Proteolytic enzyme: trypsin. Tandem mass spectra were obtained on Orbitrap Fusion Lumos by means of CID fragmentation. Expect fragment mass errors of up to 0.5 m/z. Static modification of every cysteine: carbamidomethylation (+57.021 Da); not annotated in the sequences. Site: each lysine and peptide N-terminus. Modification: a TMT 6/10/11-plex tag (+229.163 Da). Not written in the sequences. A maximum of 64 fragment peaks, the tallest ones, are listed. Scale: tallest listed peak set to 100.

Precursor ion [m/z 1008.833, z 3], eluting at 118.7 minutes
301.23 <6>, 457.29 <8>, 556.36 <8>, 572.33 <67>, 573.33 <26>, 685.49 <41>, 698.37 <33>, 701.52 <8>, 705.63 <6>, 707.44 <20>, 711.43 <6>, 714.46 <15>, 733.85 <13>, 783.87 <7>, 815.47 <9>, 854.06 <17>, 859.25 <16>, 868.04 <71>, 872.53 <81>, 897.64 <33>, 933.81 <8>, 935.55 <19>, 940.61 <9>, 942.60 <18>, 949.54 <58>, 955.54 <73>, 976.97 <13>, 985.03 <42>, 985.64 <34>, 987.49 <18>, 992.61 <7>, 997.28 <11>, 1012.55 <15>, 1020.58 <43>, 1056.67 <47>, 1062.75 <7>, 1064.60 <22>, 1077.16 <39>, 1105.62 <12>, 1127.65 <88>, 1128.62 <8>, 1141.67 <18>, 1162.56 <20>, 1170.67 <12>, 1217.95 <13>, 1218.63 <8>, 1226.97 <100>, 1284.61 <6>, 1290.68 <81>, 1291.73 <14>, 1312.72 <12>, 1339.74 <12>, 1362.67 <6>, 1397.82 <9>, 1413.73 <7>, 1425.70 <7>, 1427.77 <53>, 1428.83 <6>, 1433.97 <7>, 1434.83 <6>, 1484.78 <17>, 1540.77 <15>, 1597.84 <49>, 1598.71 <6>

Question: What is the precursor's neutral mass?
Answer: Taking the proton mass 1.00728 off the m/z and then multiplying by 3 gives 3023.477 Da.

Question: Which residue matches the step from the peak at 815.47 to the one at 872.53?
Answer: Gap of 57.06 observed, consistent with residue mass 57.02 for glycine (G).

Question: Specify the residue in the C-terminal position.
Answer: Arginine, symbol R.

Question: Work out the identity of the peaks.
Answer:
mz,ion
301.23,b1
457.29,b3
556.36,y5-NH3
572.33,b4
573.33,y5
685.49,b5
701.52,y6
705.63,y13-H2O(2+)
707.44,b12(2+)
714.46,y13(2+)
733.85,b13-H2O(2+)
815.47,y7
859.25,b15-H2O(2+)
868.04,b15(2+)
872.53,y8
897.64,b7
940.61,b16-H2O(2+)
942.60,y18(2+)
949.54,b16(2+)
985.03,b17(2+)
985.64,y9
1012.55,b8
1020.58,b18(2+)
1056.67,y10
1064.60,y20(2+)
1077.16,b19(2+)
1105.62,b20(2+)
1127.65,y11
1128.62,y11+i
1141.67,b9
1162.56,b21(2+)
1170.67,y22(2+) or a10
1226.97,b22(2+) or y23(2+)
1290.68,y12
1291.73,y12+i
1312.72,b11
1339.74,b24(2+)
1362.67,y26(2+)
1413.73,b12
1425.70,b26(2+)
1427.77,y13
1428.83,y13+i
1484.78,b13
1540.77,y14
1597.84,b14
1598.71,b14+i

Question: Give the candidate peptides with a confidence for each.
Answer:
  AGVDLPDDEGNTALHYAALGNQPEATR (99%)

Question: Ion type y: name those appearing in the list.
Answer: y5, y6, y7, y8, y9, y10, y11, y12, y13, y14, y18, y20 and y26.

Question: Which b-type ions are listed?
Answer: b1, b3, b4, b5, b7, b8, b9, b11, b12, b13, b14, b15, b16, b17, b18, b19, b20, b21, b24 and b26.

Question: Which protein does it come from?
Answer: E3 ubiquitin-protein ligase MIB2 (MIB2, Q96AX9), residues 489 to 515.